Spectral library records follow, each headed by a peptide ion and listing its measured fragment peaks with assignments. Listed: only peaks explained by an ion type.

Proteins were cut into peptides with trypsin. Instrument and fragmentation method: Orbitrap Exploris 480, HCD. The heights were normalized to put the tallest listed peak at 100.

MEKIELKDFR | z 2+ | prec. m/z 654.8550
102.0556 19 imm. E
104.0532 11 imm. M
120.0814 24 imm. F
129.1149 10 imm. R
175.1197 20 y1
233.0969 12 a2
261.0920 6 b2
322.1896 100 y2
371.2324 5 int. EKI
389.1874 13 b3
437.2179 8 y3
502.2730 25 b4
524.8117 29 y8++
565.3156 10 y4
589.3307 7 y9++
631.3182 9 b5
678.3973 18 y5
807.4401 58 y6
920.5264 53 y7
969.5107 8 b8-H2O
987.5198 17 b8
Confidence: 0.99